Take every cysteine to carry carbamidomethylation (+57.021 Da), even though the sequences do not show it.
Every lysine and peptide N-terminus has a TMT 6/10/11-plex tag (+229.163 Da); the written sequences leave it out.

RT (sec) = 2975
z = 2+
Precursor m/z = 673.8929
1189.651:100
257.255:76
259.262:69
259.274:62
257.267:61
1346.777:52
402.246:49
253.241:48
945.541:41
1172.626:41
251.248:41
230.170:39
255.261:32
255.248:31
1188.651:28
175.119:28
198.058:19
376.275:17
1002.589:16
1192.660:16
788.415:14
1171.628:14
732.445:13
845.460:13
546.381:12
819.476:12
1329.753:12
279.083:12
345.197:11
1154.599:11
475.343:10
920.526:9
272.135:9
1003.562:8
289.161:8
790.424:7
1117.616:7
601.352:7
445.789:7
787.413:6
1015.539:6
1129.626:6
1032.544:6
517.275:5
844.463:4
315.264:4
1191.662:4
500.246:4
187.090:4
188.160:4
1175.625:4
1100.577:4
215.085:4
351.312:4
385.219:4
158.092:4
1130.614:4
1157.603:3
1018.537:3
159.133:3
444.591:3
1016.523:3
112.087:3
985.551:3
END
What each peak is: y(1) 175.12 | y(2) 289.16 | y(3) 402.25 | y(4) 517.28 | y(6) 1002.59 | b(1) 345.20 | b(4) 945.54 | y(1)-NH3 158.09 | y(2)-NH3 272.14 | y(3)-NH3 385.22 | y(4)-NH3 500.25 | p 1346.78 | imm R-NH3 112.09 | intact tag 230.17
Shortlist:
- DKQDLNR - 0.99
Mods: only the fixed ones; Molecular formula: C51[13C]8H101N15[15N]2O18; Intensity explained: 24%; Cleavages seen: 5 of 6; Protein match: Vitellogenin domain-containing protein (MGAL_10B068583, A0A8B6DJL7); Taxon: Mytilus galloprovincialis; Precursor neutral mass: 1345.771 Da; Order not shown by the fragments: K2-Q3

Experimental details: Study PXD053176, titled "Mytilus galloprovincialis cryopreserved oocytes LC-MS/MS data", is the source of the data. Sample species: Mytilus galloprovincialis. enzyme=trypsin. Recorded on LTQ Orbitrap Elite.